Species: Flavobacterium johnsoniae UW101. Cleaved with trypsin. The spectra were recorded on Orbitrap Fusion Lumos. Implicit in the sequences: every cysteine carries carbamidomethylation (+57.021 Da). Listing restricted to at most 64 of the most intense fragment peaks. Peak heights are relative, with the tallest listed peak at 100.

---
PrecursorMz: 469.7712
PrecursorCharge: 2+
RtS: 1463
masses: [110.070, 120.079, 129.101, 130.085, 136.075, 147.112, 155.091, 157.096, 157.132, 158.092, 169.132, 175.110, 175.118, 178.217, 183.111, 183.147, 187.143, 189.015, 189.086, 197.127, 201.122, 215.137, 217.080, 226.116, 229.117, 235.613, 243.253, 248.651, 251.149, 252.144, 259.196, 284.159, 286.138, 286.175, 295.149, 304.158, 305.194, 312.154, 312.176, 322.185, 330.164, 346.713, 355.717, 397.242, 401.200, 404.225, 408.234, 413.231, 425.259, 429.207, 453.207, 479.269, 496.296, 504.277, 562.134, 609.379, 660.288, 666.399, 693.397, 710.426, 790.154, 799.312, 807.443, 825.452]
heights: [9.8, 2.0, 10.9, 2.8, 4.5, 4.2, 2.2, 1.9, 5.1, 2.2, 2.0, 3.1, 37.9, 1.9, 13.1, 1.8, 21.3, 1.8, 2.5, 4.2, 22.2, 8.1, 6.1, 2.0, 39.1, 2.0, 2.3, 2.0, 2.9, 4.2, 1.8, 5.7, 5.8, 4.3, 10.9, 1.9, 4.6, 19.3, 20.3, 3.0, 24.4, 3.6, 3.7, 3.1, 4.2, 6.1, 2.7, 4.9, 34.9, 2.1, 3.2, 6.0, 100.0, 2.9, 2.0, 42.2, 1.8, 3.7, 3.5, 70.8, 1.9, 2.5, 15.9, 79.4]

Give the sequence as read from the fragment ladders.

At charge 2+, a precursor m/z of 469.7712 gives a neutral mass of 937.528 Da.

The y series is read from the C-terminus and starts from water plus a proton (19.018):
y1 175.118: +156.100 = R
y2 312.176: +137.058 = H
y3 425.259: +113.083 = L/I
y4 496.296: +71.037 = A
y5 609.379: +113.083 = L/I
y6 710.426: +101.047 = T
y7 825.452: +115.026 = D
Delta (MH+ - last y): 113.08 = L/I

b series read N-terminus first; origin at a proton (1.007):
b2 229.117: +228.110 = a gap that fits D + L/I, or E + V, or M + P (order open)
b3 330.164: +101.047 = T

Record: peptide IDTLAIHR, matched; mass 937.535 Da, calculated. The masses do not tell L from I, so that choice is not read from the ladders.

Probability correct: 99%
Ion assignments:
* 110.070 = immonium H
* 158.092 = y1-NH3
* 175.118 = y1
* 187.143 = int(TL-CO)
* 189.086 = int(DT-CO)
* 197.127 = int(TL-H2O)
* 201.122 = a2
* 215.137 = int(TL)
* 217.080 = int(DT)
* 229.117 = b2
* 248.651 = y4(2+)
* 251.149 = int(IH)
* 286.175 = int(TLA)
* 295.149 = y2-NH3
* 305.194 = y5(2+)
* 312.154 = b3-H2O
* 312.176 = y2
* 322.185 = int(AIH)
* 330.164 = b3
* 346.713 = y6-H2O(2+)
* 355.717 = y6(2+)
* 401.200 = int(DTLA)
* 404.225 = y7-H2O(2+)
* 408.234 = y3-NH3
* 413.231 = y7(2+)
* 425.259 = y3
* 479.269 = y4-NH3
* 496.296 = y4
* 609.379 = y5
* 693.397 = y6-NH3
* 710.426 = y6
* 807.443 = y7-H2O
* 825.452 = y7